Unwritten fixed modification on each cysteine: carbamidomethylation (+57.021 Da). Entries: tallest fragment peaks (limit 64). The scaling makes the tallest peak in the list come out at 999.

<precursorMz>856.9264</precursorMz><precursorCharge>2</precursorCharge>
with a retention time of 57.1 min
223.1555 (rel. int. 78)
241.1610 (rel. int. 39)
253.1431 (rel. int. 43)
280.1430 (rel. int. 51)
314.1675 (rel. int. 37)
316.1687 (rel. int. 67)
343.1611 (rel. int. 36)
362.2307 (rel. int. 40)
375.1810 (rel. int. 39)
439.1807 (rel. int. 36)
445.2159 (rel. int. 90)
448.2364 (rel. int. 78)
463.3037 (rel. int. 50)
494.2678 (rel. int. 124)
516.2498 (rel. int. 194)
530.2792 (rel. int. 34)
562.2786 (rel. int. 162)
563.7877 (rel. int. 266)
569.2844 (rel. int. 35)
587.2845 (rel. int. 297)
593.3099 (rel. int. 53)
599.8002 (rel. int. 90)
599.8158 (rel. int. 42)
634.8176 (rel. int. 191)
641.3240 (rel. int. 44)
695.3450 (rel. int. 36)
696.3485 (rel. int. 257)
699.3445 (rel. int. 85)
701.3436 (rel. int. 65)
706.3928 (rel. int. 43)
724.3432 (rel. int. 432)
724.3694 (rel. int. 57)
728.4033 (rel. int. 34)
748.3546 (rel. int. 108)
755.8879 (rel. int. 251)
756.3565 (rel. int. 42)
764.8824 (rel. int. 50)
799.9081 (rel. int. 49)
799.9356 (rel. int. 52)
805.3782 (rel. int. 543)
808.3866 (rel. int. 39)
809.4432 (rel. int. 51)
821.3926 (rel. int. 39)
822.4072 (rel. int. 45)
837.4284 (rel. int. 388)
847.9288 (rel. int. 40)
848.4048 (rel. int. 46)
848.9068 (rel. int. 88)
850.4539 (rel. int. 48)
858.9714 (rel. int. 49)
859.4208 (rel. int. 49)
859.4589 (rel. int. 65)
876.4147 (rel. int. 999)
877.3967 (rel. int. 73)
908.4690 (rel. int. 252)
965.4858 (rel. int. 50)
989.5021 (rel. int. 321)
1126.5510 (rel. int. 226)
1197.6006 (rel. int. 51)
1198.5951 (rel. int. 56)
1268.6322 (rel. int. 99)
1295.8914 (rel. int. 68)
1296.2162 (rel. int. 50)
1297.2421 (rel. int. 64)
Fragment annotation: [(448.24, "y3"), (562.28, "y4"), (748.35, "y5"), (805.38, "y6"), (876.41, "y7"), (989.50, "y8"), (1126.55, "y9"), (563.79, "y9²⁺"), (1197.60, "y10"), (1268.63, "y11"), (634.82, "y11²⁺"), (699.34, "y12²⁺"), (755.89, "y13²⁺"), (821.39, "y14²⁺"), (316.17, "b3"), (445.22, "b4"), (516.25, "b5"), (587.28, "b6"), (724.34, "b7"), (837.43, "b8"), (908.47, "b9"), (965.49, "b10"), (569.28, "b6-H2O"), (696.35, "a7"), (847.93, "prec-H2O²⁺"), (848.40, "prec-NH3²⁺"), (280.14, "int(AAH)"), (848.91, "prec-NH3²⁺ isotope"), (1198.60, "y10 isotope")]
Peptide: AMLEAAHIAGWNCLR [almost certain, 99%]
Mods: only the fixed ones; Chemical formula: C74H117N23O20S2; Mass error: +5.6 ppm; Matched intensity: 76%; Cleavages seen: 12 of 14; Measured neutral mass: 1711.838 Da; Order not fixed by the main ion series: C13-R15

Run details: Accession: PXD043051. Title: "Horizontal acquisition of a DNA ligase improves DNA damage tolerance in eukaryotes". Sample organism: Adineta vaga. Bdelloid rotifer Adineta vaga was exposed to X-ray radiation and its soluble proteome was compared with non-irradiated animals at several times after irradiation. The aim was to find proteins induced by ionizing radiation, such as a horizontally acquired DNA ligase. Conditions of this sample: material: whole animal soluble protein extract. Cleaved with trypsin. For these measurements the instrument was timsTOF Pro.